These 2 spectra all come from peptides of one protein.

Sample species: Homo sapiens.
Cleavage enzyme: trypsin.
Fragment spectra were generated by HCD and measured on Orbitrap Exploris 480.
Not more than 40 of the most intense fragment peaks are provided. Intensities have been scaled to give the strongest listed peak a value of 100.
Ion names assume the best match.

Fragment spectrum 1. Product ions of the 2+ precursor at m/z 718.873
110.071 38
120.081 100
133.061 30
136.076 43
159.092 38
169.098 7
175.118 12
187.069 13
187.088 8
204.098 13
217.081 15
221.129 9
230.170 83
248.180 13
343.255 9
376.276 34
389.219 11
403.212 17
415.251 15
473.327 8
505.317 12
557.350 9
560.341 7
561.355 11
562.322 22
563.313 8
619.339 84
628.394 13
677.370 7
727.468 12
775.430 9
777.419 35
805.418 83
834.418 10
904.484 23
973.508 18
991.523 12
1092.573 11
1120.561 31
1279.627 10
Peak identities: 133.061 is y1 | 204.098 is y2 | 415.251 is b2 | 562.322 is b3 | 619.339 is b4 | 805.418 is b5 | 904.484 is b6 | 991.523 is b7 | 1120.561 is b8 | 187.069 is y2-NH3 | 973.508 is b7-H2O | 777.419 is a5 | 1092.573 is a8 | 217.081 is internal SE | 120.081 is imm. F | 159.092 is imm. W | 230.170 is intact tag
Peptide call: (+229.16)-GQFGWVSELAN, probability 0.99

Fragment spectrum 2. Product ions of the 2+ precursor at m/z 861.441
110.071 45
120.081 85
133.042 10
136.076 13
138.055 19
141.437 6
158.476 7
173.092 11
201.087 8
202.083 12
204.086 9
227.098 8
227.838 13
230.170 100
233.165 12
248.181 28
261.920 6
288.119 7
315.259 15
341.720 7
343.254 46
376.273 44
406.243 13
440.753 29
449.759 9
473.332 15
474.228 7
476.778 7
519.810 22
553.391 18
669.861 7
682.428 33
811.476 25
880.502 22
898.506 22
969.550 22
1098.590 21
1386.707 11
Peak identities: 343.254 is b1 | 553.391 is b3 | 682.428 is b4 | 811.476 is b5 | 898.506 is b6 | 969.550 is b7 | 1098.590 is b8 | 1386.707 is b11 | 880.502 is b6-H2O | 315.259 is a1 | 173.092 is internal AE-CO | 201.087 is internal AE | 202.083 is internal SN | 288.119 is internal ESA | 120.081 is imm. F | 230.170 is intact tag
Peptide call: (+229.16)-IPLEESAESSNFIG, probability 0.99

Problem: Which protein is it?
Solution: Clusterin-like protein 1 (CLUL1, Q15846).

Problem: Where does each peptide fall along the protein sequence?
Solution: GQFGWVSELAN (380-390), IPLEESAESSNFIG (436-449).

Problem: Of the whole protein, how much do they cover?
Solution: The sequence coverage is 25 of 466 residues, equal to 5%.